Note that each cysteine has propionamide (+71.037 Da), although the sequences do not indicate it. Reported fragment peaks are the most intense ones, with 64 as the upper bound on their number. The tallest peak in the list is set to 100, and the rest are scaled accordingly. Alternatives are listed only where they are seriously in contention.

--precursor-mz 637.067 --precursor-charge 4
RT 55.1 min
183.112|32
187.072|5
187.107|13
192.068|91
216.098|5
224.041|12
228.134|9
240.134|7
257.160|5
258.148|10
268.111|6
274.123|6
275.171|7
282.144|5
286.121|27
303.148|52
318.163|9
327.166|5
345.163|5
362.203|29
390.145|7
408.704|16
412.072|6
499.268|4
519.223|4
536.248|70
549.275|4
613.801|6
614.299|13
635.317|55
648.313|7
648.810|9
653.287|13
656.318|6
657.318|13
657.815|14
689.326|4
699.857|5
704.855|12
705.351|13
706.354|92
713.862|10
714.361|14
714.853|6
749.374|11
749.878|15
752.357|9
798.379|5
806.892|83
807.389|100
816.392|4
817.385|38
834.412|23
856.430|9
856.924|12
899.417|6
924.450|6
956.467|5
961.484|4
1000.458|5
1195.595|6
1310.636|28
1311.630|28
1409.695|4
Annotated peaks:
y2 +QK 275.171
y3 +S 362.203
y4 +C 536.248
y5 +V 635.317
y5^2+ 318.163
y6 +A 706.354
y7 +Q 834.412
b2 +CK 303.148
b4 +PV 499.268
b6 +NT 714.361
b9^2+ +FVH 549.275
b10^2+ +E 613.801
b11^2+ +S 657.318
b12^2+ +L 713.862
b13^2+ +A 749.374
b14^2+ +D 806.892
b15^2+ +V 856.430
y2-H2O 257.160
y4-NH3 519.223
y6-NH3 689.326
y7-NH3 817.385
y7-H2O^2+ 408.704
b2-NH3 286.121
b11-H2O^2+ 648.313
b11-NH3^2+ 648.810
b12-NH3 1409.695
b12-H2O^2+ 704.855
b12-NH3^2+ 705.351
b14-NH3^2+ 798.379
int(AD) 187.072
int(NT) 216.098
int(VQ) 228.134
int(VC) 274.123
int(CSQ) 390.145
b11^2+ iso1 657.815
b13^2+ iso1 749.878
b14^2+ iso1 807.389
b15^2+ iso1 856.924
Peptide: CKPVNTFVHESLADVQAVCSQK
Certainty: 99%
Chemical formula: C109H177N31O35S2 | Theoretical neutral mass: 2544.2465 Da | Backbone bonds with an ion: 15 of 21 | Protein match: Ribonuclease pancreatic (RNASE1, P61823) | Position in protein: 66-87 | Observed mass: 2544.239 Da

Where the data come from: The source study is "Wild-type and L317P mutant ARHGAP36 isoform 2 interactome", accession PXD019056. organism=Mus musculus. The sample: strain: NIH-3T3; material: fibroblast cells; treatment: retroviral transduction of ARHGAP36-LAP; time: 24 hours after transduction; medium: DMEM with 10% calf serum; extract: LAP tandem affinity purification (anti-GFP and S-protein beads), on-bead digest. Protease: trypsin.